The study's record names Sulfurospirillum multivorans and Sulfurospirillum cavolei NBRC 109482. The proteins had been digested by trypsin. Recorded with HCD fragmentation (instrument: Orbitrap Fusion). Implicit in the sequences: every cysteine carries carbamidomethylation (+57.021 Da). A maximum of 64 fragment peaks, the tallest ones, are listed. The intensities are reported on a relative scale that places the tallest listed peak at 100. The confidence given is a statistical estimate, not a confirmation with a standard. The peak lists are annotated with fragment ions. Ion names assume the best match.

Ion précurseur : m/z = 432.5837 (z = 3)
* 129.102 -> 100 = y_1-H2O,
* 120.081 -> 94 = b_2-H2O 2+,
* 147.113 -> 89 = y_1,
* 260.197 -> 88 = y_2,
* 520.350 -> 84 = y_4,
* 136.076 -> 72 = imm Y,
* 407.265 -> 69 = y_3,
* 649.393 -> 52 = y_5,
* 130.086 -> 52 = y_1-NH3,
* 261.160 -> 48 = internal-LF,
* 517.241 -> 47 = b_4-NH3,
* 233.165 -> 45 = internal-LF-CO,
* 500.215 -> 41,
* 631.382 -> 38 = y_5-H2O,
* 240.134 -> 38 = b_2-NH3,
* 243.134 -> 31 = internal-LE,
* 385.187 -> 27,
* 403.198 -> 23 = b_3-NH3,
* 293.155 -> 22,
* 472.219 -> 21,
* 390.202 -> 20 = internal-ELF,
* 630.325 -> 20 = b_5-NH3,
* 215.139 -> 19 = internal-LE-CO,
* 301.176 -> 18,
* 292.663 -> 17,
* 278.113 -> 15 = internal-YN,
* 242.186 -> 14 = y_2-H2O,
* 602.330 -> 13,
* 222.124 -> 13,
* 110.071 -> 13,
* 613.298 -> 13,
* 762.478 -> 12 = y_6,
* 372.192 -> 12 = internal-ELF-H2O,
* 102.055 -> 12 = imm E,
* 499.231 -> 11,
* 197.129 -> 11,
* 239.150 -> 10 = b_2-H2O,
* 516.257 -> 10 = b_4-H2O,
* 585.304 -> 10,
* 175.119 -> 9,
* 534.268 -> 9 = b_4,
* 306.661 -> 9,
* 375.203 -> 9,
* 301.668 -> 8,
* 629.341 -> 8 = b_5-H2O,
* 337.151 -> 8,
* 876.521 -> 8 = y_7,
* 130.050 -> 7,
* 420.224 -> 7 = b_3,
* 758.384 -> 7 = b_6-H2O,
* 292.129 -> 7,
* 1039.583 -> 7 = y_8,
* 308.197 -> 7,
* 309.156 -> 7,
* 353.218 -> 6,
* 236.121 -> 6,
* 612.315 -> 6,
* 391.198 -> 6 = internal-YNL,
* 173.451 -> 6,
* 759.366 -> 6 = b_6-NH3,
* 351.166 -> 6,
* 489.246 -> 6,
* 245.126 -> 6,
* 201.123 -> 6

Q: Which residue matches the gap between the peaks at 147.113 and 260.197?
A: With a residue mass of 113.084, leucine or isoleucine (L/I) matches the gap of 113.084.

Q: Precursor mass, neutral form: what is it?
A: A neutral mass of 1294.729 Da follows from (m/z − 1.00728) × 3.

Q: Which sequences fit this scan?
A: QKYNLELFLK
Assignment confidence: 0.99